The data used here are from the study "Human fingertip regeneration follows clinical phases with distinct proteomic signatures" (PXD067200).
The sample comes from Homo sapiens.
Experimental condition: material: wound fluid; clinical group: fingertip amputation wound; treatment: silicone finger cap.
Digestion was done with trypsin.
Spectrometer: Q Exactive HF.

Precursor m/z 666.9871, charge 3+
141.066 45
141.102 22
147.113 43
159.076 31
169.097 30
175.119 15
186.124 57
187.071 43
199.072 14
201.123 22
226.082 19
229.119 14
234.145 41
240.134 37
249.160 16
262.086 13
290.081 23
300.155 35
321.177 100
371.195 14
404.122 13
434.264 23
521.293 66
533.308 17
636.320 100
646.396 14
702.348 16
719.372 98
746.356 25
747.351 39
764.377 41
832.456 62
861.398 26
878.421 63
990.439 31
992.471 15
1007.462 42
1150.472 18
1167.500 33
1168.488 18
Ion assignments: y1 +K (147.113), y2 +S (234.145), y3 +S (321.177), y4 +I (434.264), y5 +S (521.293), y6 +D (636.320), y7 +Q (764.377), y8 +N (878.421), y9 +E (1007.462), y10 +C[+57.0215] (1167.500), b2 +AD (187.071), b3 +L (300.155), b4 +A (371.195), b6 +K[+57.0215]Y (719.372), b7 +I (832.456), y7-NH3 (747.351), y8-NH3 (861.398), y9-NH3 (990.439), y10-NH3 (1150.472), b6-NH3 (702.348), a2 (159.076), SI internal (201.123), DL internal (229.119), C[+57.0215]E-CO internal (262.086), C[+57.0215]E internal (290.081), C[+57.0215]EN internal (404.122), LAK[+57.0215]Y internal (533.308)
Proposed sequence: ADLAK[+57.0215]YIC[+57.0215]ENQDSISSK
Match probability: 0.70
Not ruled out: none
Measured neutral mass: 1997.939 Da